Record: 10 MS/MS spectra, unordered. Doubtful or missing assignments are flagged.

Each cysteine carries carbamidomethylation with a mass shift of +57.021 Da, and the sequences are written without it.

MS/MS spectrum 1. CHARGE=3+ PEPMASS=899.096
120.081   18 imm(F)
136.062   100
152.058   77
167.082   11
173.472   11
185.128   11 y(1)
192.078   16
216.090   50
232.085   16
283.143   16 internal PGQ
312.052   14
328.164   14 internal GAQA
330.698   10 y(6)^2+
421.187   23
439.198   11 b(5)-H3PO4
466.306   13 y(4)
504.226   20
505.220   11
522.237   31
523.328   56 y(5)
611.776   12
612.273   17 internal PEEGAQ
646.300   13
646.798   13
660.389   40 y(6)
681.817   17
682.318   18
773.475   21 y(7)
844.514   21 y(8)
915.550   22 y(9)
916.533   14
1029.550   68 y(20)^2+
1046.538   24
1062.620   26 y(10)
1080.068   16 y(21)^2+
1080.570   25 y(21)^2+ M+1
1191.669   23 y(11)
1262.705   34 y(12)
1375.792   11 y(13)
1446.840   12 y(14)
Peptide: SS(ph)PGQTPEEGAQALAEFAALHGPALR(+10) (80%) / S(ph)SPGQTPEEGAQALAEFAALHGPALR(+10) (15%)
Same sequence; the site is what is uncertain.
From protein: Tubulin--tyrosine ligase-like protein 12 (TTLL12, Q14166)

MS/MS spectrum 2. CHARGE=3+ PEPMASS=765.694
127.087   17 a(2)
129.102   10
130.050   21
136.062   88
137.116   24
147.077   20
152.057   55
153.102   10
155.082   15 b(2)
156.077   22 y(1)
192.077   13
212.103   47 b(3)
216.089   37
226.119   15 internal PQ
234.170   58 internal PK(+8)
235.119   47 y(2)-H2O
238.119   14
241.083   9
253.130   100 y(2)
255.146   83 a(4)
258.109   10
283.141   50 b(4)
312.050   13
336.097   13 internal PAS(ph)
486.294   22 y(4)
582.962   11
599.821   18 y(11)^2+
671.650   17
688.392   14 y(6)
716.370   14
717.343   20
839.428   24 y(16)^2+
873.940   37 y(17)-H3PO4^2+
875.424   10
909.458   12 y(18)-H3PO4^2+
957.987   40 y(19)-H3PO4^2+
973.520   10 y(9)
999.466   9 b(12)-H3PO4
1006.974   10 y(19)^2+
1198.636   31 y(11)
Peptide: GPGAPAS(ph)PSASHPQGLDTTPK(+8)PH (95%)
From protein: Rho GTPase-activating protein 4 (ARHGAP4, P98171)
Order not shown by the fragments: G1-P2, P5-S7, P8-H12, P13-Q14, G15-D17, P20-K21

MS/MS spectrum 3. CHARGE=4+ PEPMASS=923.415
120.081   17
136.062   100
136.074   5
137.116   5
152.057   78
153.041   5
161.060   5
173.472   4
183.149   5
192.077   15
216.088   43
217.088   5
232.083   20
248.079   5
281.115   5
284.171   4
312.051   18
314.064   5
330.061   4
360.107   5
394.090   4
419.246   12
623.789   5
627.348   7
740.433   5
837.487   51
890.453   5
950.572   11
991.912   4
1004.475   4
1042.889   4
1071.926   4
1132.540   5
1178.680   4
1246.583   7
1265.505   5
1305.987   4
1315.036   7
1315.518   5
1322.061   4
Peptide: no peptide assigned

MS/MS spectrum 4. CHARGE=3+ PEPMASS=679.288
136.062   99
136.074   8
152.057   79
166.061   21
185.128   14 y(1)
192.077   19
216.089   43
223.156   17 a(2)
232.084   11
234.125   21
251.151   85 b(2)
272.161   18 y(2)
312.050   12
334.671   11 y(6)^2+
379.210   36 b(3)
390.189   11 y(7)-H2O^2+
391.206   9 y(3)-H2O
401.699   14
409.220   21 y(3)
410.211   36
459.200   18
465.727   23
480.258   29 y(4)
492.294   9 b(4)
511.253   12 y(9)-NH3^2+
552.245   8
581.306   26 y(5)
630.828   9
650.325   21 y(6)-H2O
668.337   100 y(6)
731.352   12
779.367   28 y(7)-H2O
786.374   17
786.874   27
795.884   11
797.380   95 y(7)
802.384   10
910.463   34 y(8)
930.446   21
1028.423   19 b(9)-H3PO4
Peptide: LHQLS(ph)GS(ph)DQLESTAHSR(+10) (99%)
From protein: C-Jun-amino-terminal kinase-interacting protein 4 (SPAG9, O60271)
Order not shown by the fragments: L1-H2, S5-Q9

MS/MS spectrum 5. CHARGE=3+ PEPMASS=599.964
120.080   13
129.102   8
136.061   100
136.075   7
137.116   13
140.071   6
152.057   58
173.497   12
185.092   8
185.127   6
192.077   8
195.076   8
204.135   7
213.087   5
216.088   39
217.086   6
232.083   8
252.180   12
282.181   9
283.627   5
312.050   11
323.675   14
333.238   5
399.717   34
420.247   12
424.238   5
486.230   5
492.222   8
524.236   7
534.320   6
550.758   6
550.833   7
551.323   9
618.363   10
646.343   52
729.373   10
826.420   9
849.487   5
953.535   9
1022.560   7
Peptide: none found

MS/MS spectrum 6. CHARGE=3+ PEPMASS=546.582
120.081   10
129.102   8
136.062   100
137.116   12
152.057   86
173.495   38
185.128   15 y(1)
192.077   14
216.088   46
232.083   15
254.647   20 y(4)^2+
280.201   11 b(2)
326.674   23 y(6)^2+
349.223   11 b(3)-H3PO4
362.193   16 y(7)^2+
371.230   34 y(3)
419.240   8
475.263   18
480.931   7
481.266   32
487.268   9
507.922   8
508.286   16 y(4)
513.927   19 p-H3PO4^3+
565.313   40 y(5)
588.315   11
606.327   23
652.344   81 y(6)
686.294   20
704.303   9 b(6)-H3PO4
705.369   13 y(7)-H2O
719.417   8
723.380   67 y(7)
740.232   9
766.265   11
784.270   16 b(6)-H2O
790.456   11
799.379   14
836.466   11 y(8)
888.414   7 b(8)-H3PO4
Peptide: R(+10)LS(ph)S(ph)TSLASGHSVR(+10) (60%) / R(+10)LS(ph)STS(ph)LASGHSVR(+10) (15%) / R(+10)LSS(ph)TS(ph)LASGHSVR(+10) (5%) / R(+10)LS(ph)ST(ph)SLASGHSVR(+10) (5%)
Same sequence; the site is what is uncertain.
From protein: Serine/threonine-protein kinase D2 (PRKD2, Q9BZL6)

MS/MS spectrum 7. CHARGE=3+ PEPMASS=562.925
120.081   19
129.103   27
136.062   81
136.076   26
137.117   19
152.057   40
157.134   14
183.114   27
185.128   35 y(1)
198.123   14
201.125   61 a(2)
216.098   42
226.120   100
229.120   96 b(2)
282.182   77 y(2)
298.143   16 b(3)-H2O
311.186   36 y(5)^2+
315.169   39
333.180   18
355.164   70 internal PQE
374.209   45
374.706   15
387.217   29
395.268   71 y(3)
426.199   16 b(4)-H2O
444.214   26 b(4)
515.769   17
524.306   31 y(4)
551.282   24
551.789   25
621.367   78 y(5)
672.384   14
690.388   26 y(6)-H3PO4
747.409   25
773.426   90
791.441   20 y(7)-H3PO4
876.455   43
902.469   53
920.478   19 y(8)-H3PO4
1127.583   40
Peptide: LDSQPQETS(ph)PELPR(+10) (95%)
From protein: TRAF-type zinc finger domain-containing protein 1 (TRAFD1, O14545)
Order not shown by the fragments: L1-D2, S3-Q4, P5-S9

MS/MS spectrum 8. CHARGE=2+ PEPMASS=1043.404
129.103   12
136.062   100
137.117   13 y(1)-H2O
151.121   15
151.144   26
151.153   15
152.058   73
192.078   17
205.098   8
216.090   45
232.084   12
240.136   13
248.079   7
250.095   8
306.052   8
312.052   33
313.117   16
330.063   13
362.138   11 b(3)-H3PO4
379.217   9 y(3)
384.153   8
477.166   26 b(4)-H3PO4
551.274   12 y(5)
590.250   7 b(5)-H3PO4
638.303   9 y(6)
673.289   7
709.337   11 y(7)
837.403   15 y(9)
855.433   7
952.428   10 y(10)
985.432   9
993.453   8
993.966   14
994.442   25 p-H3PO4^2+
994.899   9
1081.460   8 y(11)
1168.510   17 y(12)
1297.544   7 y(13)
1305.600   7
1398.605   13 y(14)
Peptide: S(ph)YEDLTESEDGAASGDSHK(+8) (99%)
From protein: Vacuolar fusion protein MON1 homolog A (MON1A, Q86VX9)
Order not shown by the fragments: S1-L5, G11-A12, G15-D16, S17-K19

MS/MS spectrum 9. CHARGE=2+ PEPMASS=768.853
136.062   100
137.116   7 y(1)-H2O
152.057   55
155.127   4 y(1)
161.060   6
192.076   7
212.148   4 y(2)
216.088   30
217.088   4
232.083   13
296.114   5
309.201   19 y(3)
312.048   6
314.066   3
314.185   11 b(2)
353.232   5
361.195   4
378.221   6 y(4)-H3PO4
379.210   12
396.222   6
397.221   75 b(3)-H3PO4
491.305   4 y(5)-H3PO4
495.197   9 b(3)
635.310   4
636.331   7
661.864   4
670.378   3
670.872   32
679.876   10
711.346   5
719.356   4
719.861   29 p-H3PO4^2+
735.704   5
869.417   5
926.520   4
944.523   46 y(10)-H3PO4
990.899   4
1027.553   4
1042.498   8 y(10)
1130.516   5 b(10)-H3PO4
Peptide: R(+10)FT(ph)PPSTALS(ph)PGK(+8) (60%) / R(+10)FT(ph)PPS(ph)TALSPGK(+8) (25%) / R(+10)FT(ph)PPST(ph)ALSPGK(+8) (15%)
Same sequence; the site is what is uncertain.
From protein: Runt-related transcription factor 1 (RUNX1, Q01196)

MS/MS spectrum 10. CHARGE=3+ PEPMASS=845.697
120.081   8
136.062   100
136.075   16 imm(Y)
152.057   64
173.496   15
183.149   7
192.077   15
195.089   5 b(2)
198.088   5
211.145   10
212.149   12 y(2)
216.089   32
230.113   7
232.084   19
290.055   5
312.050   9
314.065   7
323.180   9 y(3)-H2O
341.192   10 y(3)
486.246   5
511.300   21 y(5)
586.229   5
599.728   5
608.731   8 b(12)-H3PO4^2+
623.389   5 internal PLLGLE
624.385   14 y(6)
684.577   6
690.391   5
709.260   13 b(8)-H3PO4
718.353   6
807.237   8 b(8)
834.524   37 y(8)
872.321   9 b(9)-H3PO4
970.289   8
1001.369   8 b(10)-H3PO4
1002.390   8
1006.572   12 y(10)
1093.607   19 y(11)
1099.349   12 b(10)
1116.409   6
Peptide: HGS(ph)GADSDYENTQSGDPLLGLEGK(+8) (55%) / HGSGADS(ph)DYENTQSGDPLLGLEGK(+8) (45%)
Same sequence; the site is what is uncertain.
From protein: ARF GTPase-activating protein GIT1 (GIT1, Q9Y2X7)

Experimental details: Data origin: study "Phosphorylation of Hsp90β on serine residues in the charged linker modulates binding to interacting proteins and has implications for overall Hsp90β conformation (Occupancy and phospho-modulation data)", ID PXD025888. Sample origin: Homo sapiens. The mass spectrometer was Orbitrap Fusion.